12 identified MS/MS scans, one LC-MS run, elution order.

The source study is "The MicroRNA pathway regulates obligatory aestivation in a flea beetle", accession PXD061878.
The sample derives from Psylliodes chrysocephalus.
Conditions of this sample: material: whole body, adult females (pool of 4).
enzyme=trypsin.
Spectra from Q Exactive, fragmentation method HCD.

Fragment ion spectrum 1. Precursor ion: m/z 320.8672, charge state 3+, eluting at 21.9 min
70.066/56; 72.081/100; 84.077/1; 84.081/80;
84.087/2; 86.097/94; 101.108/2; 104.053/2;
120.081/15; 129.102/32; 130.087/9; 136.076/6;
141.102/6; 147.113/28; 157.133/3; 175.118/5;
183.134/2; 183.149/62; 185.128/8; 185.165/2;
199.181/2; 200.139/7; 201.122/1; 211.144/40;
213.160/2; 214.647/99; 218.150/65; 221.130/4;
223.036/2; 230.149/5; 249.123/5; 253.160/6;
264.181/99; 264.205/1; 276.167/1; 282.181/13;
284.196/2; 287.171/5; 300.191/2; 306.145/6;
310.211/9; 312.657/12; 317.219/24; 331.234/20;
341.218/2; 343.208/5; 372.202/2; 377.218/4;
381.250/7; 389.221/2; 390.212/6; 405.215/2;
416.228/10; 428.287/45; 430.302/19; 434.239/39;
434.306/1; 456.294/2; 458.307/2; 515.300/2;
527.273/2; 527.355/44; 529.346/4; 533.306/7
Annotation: y1 147.113, y2 218.150, y3 331.234, y4 428.287, y4++ 214.647, y5 527.355, y5++ 264.181, b2 230.149, b3 377.218, b4 434.239, b5 533.306, y1-H2O 129.102, y1-NH3 130.087, y2-H2O 200.139, y2-NH3 201.122, b4-H2O 416.228, b5-H2O 515.300, a1 101.108, internal IA-CO 157.133, internal PI-CO 183.149, internal IA 185.128, internal PI 211.144, internal TF-CO 221.130, internal TF 249.123, internal PIA 282.181, internal TFG 306.145, internal VPI 310.211, internal VPIA 381.250, internal TFGV 405.215, immonium P 70.066, immonium V 72.081, immonium K-NH3 84.081, immonium L/I 86.097, immonium F 120.081
Peptide call: KTFGVPIAK
Certainty: 0.99
Mass error: -0.7 ppm
Residues the ladder does not order: K1-T2

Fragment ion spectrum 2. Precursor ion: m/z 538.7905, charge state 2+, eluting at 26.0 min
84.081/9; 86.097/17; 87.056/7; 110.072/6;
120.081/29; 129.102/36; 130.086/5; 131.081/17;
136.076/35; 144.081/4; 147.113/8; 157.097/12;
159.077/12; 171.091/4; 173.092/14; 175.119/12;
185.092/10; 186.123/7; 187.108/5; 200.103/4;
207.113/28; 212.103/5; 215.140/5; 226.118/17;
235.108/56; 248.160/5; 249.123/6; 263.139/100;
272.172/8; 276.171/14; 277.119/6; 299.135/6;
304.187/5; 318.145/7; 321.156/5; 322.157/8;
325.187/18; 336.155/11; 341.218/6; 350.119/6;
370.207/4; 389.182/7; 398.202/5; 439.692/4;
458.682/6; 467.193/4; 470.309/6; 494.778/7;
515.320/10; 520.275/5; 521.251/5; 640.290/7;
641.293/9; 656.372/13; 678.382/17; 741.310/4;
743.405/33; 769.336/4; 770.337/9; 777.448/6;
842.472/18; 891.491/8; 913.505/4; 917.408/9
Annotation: y1 175.119, y2 272.172, y4 470.309, y6 656.372, y7 743.405, y8 842.472, y9 913.505, b2 235.108, a2 207.113, immonium Y 136.076
Peptide call: YAVSGEVVPR
Certainty: 0.99
Mass error: +0.2 ppm
Residues the ladder does not order: G5-E6
Likely co-fragmented peptide: SPNVYGPLTK, charge 2, m/z 538.29; its peaks: y1 147.113, b2 185.092, y2 248.160, b3 299.135, b4 398.202, y5 515.320, y6 678.382, y7 777.448, y8 891.491

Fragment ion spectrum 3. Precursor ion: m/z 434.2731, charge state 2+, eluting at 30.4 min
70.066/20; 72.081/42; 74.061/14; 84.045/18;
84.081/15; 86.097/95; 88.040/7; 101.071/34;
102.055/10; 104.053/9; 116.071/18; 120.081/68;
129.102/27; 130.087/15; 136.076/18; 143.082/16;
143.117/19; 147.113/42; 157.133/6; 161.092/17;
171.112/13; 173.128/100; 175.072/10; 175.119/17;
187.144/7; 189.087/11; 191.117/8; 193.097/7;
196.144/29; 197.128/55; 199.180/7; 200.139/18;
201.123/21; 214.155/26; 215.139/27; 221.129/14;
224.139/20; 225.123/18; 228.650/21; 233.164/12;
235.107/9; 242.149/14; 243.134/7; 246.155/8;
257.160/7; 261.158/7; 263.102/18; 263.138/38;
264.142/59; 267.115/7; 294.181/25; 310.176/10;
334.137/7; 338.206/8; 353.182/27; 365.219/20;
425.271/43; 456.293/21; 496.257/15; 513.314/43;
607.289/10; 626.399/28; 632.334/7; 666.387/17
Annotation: y1 175.119, y2 246.155, y4 456.293, y4++ 228.650, y5 513.314, y5++ 257.160, y6 626.399, b2 242.149, b2-H2O 224.139, b2-NH3 225.123, b3-NH3 338.206, a1 101.071, a2 214.155, precursor-H2O++ 425.271, immonium P 70.066, immonium Q-NH3 84.045, immonium L/I 86.097
Peptide call: QLLGPIAR
Certainty: 0.98
Mass error: -2.5 ppm
Residues the ladder does not order: Q1-L2, P5-I6

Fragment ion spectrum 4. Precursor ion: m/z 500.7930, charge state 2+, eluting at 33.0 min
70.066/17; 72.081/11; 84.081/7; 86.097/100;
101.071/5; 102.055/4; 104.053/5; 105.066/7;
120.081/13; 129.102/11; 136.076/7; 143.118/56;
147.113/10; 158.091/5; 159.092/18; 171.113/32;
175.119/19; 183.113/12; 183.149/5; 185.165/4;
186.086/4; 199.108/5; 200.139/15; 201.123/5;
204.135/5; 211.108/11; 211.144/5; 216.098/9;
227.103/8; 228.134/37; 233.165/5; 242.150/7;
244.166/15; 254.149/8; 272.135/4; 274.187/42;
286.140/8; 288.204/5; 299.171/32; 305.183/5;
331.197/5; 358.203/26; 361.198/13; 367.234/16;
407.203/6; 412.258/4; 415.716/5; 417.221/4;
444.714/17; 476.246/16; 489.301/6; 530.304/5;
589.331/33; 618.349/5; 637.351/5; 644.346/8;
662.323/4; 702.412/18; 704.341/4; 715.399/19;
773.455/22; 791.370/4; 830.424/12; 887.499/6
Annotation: y1 175.119, y2 274.187, y4 476.246, y5 589.331, y6 702.412, y7 773.455, y8 887.499, b2 228.134, b3 299.171, b4 412.258, y1-NH3 158.091, b2-NH3 211.108, a2 200.139, internal IS-H2O 183.113, internal NA 186.086, internal IS 201.123, immonium V 72.081, immonium L/I 86.097
Peptide call: LNALISDVR
Certainty: 0.99
Mass error: +0.2 ppm
Residues the ladder does not order: S6-D7
Likely co-fragmented peptide: GLDPEALTGK, charge 2, m/z 500.77; its peaks: y1 147.113, b2 171.113, y2 204.135, b3 286.140, y3 305.183, y5 489.301, y6 618.349, y7 715.399, y8 830.424

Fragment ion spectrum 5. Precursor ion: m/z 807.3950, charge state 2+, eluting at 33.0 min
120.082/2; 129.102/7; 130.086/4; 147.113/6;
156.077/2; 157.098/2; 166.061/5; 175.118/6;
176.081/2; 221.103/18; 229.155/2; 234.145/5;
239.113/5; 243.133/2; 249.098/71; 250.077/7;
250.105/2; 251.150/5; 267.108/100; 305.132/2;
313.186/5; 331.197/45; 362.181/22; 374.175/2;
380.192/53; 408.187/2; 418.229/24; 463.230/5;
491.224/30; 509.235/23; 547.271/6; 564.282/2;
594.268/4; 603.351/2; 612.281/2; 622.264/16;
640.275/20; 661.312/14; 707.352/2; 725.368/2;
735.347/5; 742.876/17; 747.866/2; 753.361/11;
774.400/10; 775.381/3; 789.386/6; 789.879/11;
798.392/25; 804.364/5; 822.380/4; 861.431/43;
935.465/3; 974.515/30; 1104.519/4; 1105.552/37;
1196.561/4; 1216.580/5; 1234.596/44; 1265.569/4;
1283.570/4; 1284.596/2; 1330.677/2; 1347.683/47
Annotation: y1 147.113, y2 234.145, y3 331.197, y4 418.229, y5 547.271, y6 661.312, y7 774.400, y8 861.431, y9 974.515, y10 1105.552, y11 1234.596, y12 1347.683, y13++ 742.876, b2 267.108, b3 380.192, b4 509.235, b5 640.275, b6 753.361, b10 1196.561, y1-H2O 129.102, y1-NH3 130.086, y3-H2O 313.186, y11-H2O 1216.580, b2-H2O 249.098, b3-H2O 362.181, b4-H2O 491.224, b5-H2O 622.264, b6-H2O 735.347, b7-H2O 822.380, b8-H2O 935.465, a2 239.113, a5 612.281, a6 725.368, precursor-H2O++ 798.392, internal LE 243.133, internal HL 251.150, internal LEM 374.175
Peptide call: EHLEMISLNESPSK
Certainty: 0.99
Mass error: -0.8 ppm
Residues the ladder does not order: none

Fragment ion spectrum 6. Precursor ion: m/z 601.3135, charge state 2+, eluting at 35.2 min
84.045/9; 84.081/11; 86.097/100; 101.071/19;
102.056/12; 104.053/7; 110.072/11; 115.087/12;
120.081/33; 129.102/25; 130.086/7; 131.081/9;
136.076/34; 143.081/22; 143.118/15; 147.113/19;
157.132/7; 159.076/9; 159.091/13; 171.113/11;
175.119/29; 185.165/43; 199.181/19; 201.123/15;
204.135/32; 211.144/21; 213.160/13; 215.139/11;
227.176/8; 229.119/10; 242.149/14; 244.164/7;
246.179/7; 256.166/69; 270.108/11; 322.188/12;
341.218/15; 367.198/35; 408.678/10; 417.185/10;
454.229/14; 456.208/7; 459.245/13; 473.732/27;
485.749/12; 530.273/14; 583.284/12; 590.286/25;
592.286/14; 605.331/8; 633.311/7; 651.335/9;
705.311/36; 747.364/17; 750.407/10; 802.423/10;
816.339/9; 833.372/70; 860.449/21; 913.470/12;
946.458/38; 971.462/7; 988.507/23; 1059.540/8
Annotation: y1 175.119, y2 322.188, y3 459.245, y4 590.286, y5 705.311, y6 833.372, y6++ 417.185, y7 946.458, y7++ 473.732, y8 1059.540, y8++ 530.273, b2 143.081, b3 256.166, y6-NH3 816.339, y6-NH3++ 408.678, a2 115.087, internal LL-CO 199.181, internal LL 227.176, internal LQ 242.149, immonium Q-NH3 84.045, immonium L/I 86.097, immonium Q 101.071, immonium M 104.053, immonium H 110.072, immonium F 120.081
Peptide call: AALLQDMHFR
Certainty: 0.99
Mass error: +4.2 ppm
Residues the ladder does not order: none
Likely co-fragmented peptide: VIQLNTLEDR, charge 2, m/z 600.83; its peaks: b2 213.160, b3 341.218, y6 747.364, y7 860.449, y8 988.507

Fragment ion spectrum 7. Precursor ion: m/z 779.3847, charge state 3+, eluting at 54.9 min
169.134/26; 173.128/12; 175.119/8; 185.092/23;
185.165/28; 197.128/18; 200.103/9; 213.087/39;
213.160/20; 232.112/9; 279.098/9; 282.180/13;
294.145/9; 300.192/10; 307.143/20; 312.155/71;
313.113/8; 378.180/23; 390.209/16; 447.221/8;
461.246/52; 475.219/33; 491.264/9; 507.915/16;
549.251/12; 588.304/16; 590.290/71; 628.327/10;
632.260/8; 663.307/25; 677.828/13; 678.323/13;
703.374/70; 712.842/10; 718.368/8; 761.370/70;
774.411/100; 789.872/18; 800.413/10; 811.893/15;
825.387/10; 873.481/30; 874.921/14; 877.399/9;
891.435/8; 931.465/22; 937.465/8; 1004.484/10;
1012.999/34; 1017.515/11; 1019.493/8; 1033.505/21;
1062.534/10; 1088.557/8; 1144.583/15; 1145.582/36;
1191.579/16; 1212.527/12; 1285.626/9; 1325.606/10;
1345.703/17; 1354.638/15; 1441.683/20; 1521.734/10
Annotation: y1 175.119, y3 390.209, y4 461.246, y5 590.290, y6 703.374, y7 774.411, y8 873.481, y9 1033.505, y11 1191.579, y12 1354.638, y12++ 677.828, y13 1441.683, y14++ 789.872, y15++ 825.387, y16++ 874.921, y17++ 931.465, y18++ 1012.999, y19++ 1062.534, b2 213.087, b3 312.155, b4 475.219, b5 588.304, y18-NH3++ 1004.484, b3-H2O 294.145, b12-H2O 1285.626, a2 185.092, a4 447.221, internal PV-CO 169.134, internal IV-CO 185.165, internal PV 197.128, internal IV 213.160, y12++ M+1 678.323
Peptide call: DPVYIVAHSYGTC(+57.02)VALEATNR
Certainty: 0.99
Mass error: +2.4 ppm
Residues the ladder does not order: D1-P2, G11-T12, T19-N20

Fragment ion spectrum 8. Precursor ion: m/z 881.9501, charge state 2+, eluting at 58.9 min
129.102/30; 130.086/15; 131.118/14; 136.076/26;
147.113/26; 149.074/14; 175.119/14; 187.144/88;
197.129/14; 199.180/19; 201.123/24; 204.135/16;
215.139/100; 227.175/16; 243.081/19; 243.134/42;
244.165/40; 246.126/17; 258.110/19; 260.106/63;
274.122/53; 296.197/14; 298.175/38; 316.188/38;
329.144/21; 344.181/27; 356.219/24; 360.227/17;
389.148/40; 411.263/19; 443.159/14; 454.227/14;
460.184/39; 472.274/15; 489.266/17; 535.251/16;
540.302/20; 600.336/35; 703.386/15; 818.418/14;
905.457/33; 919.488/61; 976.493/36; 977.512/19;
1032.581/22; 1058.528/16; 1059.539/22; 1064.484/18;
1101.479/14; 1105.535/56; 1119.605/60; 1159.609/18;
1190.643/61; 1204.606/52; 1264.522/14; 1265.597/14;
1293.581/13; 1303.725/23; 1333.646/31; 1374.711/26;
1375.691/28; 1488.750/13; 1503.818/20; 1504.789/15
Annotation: y1 147.113, y2 244.165, y4 472.274, y8 919.488, y9 1032.581, y10 1119.605, y11 1190.643, y12 1303.725, y14 1503.818, b2 260.106, b3 389.148, b4 460.184, y1-H2O 129.102, y1-NH3 130.086, b2-NH3 243.081, b4-NH3 443.159, internal QEA 329.144, immonium Y 136.076
Peptide call: MQEALASIGYQVDLPK
Certainty: 0.90
Mass error: -6.5 ppm
Residues the ladder does not order: M1-Q2, G9-V12, D13-L14

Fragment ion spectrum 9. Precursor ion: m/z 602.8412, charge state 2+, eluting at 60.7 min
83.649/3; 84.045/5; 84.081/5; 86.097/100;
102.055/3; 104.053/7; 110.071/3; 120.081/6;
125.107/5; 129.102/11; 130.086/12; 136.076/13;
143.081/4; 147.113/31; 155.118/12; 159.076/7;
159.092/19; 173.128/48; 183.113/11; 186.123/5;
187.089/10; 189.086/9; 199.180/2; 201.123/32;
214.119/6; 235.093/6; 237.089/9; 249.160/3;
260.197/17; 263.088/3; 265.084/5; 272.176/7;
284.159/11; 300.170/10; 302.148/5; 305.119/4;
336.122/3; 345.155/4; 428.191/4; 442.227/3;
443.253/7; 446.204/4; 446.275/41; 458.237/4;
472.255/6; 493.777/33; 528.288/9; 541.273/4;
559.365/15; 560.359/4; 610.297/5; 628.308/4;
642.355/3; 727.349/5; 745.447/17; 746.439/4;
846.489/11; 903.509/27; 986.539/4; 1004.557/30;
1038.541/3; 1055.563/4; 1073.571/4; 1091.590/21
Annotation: y1 147.113, y2 260.197, y3 446.275, y4 559.365, y5 745.447, y6 846.489, y7 903.509, y8 1004.557, y9 1091.590, b2 201.123, y1-H2O 129.102, y1-NH3 130.086, y7-H2O++ 443.253, y8-H2O 986.539, y8-H2O++ 493.777, y9-H2O 1073.571, b2-H2O 183.113, b3-H2O 284.159, b5-H2O 442.227, b6-H2O 628.308, a2 173.128, internal TG 159.076, internal ST 189.086, internal WI-CO 272.176, internal WI 300.170, internal GTW 345.155, internal TGTW 446.204, internal GTWI 458.237, immonium K-NH3 84.081, immonium L/I 86.097, immonium W 159.092
Peptide call: LSTGTWIWLK
Certainty: 0.99
Mass error: +2.2 ppm
Residues the ladder does not order: none

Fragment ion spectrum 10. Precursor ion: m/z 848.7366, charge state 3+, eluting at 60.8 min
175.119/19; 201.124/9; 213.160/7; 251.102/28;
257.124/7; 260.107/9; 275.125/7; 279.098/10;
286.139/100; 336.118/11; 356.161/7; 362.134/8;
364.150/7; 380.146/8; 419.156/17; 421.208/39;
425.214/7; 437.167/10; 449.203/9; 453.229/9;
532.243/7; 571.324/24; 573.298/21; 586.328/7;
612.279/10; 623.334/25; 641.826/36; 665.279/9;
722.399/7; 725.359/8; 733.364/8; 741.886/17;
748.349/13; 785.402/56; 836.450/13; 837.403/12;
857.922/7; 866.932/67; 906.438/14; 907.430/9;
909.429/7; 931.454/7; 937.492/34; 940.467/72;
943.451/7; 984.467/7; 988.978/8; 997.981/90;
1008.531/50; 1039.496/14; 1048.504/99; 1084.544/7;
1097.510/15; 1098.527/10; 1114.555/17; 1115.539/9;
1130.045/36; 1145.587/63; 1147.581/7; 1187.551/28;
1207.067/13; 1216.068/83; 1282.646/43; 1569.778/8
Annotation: y1 175.119, y3 453.229, y5 623.334, y6 722.399, y7 836.450, y8 937.492, y9 1008.531, y10 1145.587, y10++ 573.298, y11 1282.646, y11++ 641.826, y13++ 741.886, y14++ 785.402, y15++ 866.932, y16++ 940.467, y17++ 997.981, y18++ 1048.504, y19++ 1130.045, y20++ 1187.551, y21++ 1216.068, b3 286.139, b4 449.203, b6 665.279, y15-H2O++ 857.922, y16-H2O++ 931.454, y17-H2O++ 988.978, y18-H2O++ 1039.496, b5-H2O 532.243, a4 421.208, internal SI 201.124, internal YS 251.102, internal HH 275.125, internal DY 279.098, internal GDY 336.118, internal DYT-H2O 362.134, internal TDF 364.150, internal DYT 380.146, internal SSIH 425.214, internal GDYT 437.167
Peptide call: IGDYTDFYSSIHHATNVGIMFR
Certainty: 0.99
Mass error: -0.9 ppm
Residues the ladder does not order: S10-I11, G18-I19, M20-F21

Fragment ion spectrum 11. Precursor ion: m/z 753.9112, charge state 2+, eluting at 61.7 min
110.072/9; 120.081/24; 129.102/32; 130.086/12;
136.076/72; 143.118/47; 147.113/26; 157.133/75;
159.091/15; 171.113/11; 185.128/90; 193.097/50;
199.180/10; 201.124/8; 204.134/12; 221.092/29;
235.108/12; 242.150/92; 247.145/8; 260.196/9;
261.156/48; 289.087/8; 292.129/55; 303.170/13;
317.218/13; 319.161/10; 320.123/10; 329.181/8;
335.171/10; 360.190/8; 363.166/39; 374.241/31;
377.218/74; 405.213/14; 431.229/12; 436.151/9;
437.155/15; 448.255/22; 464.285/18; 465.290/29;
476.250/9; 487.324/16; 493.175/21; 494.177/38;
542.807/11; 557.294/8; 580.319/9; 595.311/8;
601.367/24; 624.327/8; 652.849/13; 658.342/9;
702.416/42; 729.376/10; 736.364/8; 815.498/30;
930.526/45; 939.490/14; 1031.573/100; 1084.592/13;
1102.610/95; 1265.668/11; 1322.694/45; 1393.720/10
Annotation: y1 147.113, y2 261.156, y3 374.241, y4 487.324, y5 601.367, y6 702.416, y7 815.498, y8 930.526, y9 1031.573, y10 1102.610, y11 1265.668, y12 1322.694, y13 1393.720, b2 185.128, b3 242.150, b4 405.213, b5 476.250, y1-H2O 129.102, y1-NH3 130.086, y10-H2O 1084.592, y10-H2O++ 542.807, y12-H2O++ 652.849, a2 157.133, a4 377.218, a5 448.255, internal GY-CO 193.097, internal GY 221.092, internal YA 235.108, internal AGY 292.129, internal LTN 329.181, internal AGYA 363.166, immonium Y 136.076
Peptide call: LAGYATDLTNLLNK
Certainty: 0.99
Mass error: -0.7 ppm
Residues the ladder does not order: none

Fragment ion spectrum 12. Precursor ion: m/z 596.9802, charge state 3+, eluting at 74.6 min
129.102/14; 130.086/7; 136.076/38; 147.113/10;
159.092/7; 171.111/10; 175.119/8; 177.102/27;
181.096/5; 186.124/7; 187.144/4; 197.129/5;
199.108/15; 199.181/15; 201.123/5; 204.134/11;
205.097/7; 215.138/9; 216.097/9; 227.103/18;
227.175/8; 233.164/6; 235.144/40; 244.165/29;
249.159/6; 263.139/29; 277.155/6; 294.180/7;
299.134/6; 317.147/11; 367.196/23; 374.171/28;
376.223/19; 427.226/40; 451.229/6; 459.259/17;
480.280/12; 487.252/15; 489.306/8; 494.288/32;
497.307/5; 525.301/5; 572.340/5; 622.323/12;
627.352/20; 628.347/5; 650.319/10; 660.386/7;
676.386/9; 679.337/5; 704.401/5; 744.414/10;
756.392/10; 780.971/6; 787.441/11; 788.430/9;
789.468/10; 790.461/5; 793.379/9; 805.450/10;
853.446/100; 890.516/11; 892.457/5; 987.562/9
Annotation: y1 147.113, y2 204.134, y3 367.196, y4 480.280, y5 627.352, y6 756.392, y7 853.446, y7++ 427.226, b2 263.139, b3 376.223, b4 489.306, b6 704.401, b7 805.450, y1-H2O 129.102, y1-NH3 130.086, y2-H2O 186.124, b5-H2O 572.340, b7-H2O 787.441, a2 235.144, internal LT-CO 187.144, internal LT-H2O 197.129, internal PE-CO 199.108, internal LL-CO 199.181, internal LT 215.138, internal TN 216.097, internal PE 227.103, internal LL 227.175, internal YL-CO 249.159, internal YL 277.155, internal TNT-H2O 299.134, internal TNT 317.147, internal PEF 374.171, internal PEFL 487.252, internal PEFLY 650.319, immonium Y 136.076
Peptide call: VYLLTNTMPEFLYGK
Certainty: 0.99
Mass error: +1.1 ppm
Residues the ladder does not order: V1-Y2, T5-N6
Likely co-fragmented peptide: GFPTLFWVPK, charge 2, m/z 596.33; its peaks: b2 205.097, y2 244.165, y5 676.386, y6 789.468, y7 890.516, y8 987.562